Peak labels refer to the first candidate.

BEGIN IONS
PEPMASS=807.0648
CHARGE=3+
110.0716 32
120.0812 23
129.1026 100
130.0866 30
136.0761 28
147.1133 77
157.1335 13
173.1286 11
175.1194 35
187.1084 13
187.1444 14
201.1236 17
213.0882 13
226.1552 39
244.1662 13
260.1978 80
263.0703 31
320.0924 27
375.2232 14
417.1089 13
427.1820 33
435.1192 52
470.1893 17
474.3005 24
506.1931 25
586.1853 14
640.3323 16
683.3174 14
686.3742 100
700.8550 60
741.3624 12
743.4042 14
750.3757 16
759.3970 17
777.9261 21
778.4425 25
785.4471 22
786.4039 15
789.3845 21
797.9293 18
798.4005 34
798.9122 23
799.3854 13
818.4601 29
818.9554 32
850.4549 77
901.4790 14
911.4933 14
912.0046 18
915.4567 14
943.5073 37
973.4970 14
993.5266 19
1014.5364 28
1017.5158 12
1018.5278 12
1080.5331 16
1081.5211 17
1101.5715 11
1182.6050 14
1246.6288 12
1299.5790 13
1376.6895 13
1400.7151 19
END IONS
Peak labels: y1-H2O = 129.1026, y1-NH3 = 130.0866, y1 = 147.1133, y2 = 260.1978, b3 = 320.0924, y3 = 375.2232, b4-H2O = 417.1089, int(PDVD) = 427.1820, b4 = 435.1192, b5-CH4SO = 470.1893, y4 = 474.3005, int(PKVEGE) = 640.3323, y6 = 686.3742, y7 = 785.4471, y15(2+) = 850.4549, y17(2+) = 943.5073, y11 = 1246.6288
Plausible peptides:
* GDM(ox)DVSVPKVEGEM(ox)KVPDVDIK [99%]
Elemental formula: C102H171N25O38S2
Monoisotopic mass: 2418.1658 Da
Matched intensity: 44%
Protein's organism: Homo sapiens
Neutral mass: 2418.173 Da

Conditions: The sample originates from Homo sapiens. Sample details: material: integrin adhesion complexes from keratinocytes; time: 72 h culture; extract: DTBP-crosslinked integrin adhesion complex isolation, in-gel trypsin digestion. Protease for the digest: trypsin. Spectrometer: Q Exactive HF.